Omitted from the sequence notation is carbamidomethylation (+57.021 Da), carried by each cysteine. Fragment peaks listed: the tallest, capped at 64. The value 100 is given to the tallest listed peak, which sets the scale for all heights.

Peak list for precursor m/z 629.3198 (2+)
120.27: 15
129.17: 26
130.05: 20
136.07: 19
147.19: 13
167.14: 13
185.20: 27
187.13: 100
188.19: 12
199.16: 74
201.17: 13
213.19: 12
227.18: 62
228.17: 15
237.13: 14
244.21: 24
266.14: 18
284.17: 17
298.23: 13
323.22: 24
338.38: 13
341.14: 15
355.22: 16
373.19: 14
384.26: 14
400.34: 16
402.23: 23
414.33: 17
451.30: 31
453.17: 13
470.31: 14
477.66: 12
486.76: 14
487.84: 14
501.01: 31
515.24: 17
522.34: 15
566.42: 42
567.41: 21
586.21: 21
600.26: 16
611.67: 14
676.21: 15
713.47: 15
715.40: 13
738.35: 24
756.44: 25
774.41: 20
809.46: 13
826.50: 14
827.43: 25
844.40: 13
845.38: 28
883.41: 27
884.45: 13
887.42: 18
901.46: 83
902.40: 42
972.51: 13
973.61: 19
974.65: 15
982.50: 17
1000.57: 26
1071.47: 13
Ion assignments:
m/z 187.13: y2 +AP
m/z 227.18: b2 +IL
m/z 298.23: b3 +A
m/z 355.22: b4 +G
m/z 715.40: b8
m/z 844.40: b9 +E
m/z 901.46: b10 +G
m/z 1000.57: b11 +V
m/z 1071.47: b12 +A
m/z 826.50: b9-H2O
m/z 883.41: b10-H2O
m/z 982.50: b11-H2O
m/z 199.16: a2
m/z 414.33: y5 or a5
m/z 884.45: b10-H2O M+1
m/z 902.40: b10 M+1
Match: ILAGSADSEGVAAP
Match probability: 0.99
PTMs: none
Bonds covered: 8 of 13
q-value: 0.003
Protein: ProSAAS (PCSK1N, Q9UHG2)
Species: Homo sapiens
Stretches of unproven order: S5-S8, A13-P14

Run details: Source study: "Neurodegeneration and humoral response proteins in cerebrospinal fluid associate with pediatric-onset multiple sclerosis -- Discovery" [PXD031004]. Species sampled: Homo sapiens. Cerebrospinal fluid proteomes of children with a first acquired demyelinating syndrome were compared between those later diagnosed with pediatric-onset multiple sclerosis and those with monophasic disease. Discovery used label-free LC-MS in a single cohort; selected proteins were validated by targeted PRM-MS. Protease used: trypsin. Note that the instrument was Orbitrap Fusion. Low-resolution MS/MS; allow 0.5 m/z on fragment masses.